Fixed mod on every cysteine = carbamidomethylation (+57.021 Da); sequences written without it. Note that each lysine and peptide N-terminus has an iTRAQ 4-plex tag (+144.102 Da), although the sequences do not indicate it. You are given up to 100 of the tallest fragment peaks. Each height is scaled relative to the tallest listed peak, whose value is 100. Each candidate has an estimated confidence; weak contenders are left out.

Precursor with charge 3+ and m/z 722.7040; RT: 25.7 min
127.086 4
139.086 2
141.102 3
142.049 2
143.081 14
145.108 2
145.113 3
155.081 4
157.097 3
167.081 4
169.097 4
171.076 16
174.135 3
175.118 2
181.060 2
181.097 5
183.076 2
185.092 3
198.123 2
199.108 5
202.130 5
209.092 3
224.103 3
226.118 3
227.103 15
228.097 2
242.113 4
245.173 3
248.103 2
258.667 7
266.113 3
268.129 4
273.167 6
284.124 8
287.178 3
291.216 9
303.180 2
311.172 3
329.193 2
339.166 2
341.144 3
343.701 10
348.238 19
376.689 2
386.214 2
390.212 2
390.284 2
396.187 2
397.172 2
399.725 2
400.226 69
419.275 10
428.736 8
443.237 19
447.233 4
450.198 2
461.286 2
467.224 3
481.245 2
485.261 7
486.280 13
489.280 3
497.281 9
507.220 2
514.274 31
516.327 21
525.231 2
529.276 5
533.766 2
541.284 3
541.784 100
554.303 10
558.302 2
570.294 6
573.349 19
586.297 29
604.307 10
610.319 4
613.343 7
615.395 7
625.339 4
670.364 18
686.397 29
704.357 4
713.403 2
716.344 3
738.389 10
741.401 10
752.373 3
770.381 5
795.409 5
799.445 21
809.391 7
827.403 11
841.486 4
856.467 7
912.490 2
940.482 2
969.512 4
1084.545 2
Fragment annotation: y1 +K = 291.216, y2 +G = 348.238, y3 +A = 419.275, y4 +P = 516.327, y4²⁺ = 258.667, y5 +G = 573.349, y5²⁺ = 287.178, y6 +P(ox) = 686.397, y6²⁺ = 343.701, y7 +P(ox) = 799.445, y7²⁺ = 400.226, y8 +G = 856.467, y8²⁺ = 428.736, y9 +P(ox) = 969.512, y9²⁺ = 485.261, y10²⁺ +P(ox) = 541.784, y11²⁺ +G = 570.294, b2 +TG = 303.180, b4 +P(ox)P(ox) = 529.276, b5 +G = 586.297, b7 +PS = 770.381, b8 +G = 827.403, b9 +I = 940.482, b11 +SG = 1084.545, b7-H2O = 752.373, b8-H2O = 809.391, a5 = 558.302, a9 = 912.490, internal-GP-CO = 127.086, internal-PA-CO = 141.102, internal-GP(ox)-CO = 143.081, internal-GP = 155.081, internal-PS-CO = 157.097, internal-PS-H2O = 167.081, internal-PA = 169.097, internal-GP(ox) = 171.076, internal-PS = 185.092, internal-P(ox)P(ox)-CO = 199.108, internal-GPS-H2O = 224.103, internal-GPA = 226.118, internal-P(ox)P(ox) = 227.103, internal-GPS = 242.113, internal-P(ox)GP = 268.129, internal-GP(ox)P(ox) = 284.124, internal-P(ox)GPA = 339.166, internal-GP(ox)P(ox)G = 341.144, internal-P(ox)GPAG = 396.187, internal-P(ox)P(ox)GP(ox) = 397.172, internal-P(ox)P(ox)GPSG = 525.231
Top hit: TGP(ox)P(ox)GPSGISGP(ox)P(ox)GP(ox)P(ox)GPAGK
Match confidence: 75%
Not ruled out: n/a
Measured neutral mass: 2165.090 Da

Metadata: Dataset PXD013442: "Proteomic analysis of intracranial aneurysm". Taxonomy: Homo sapiens. Conditions of this sample: material: brain vessel tissue; groups in itraq mix: control and three intracranial aneurysm subgroups (pooled). The proteins were cleaved with trypsin. Measured on LTQ Orbitrap (HCD).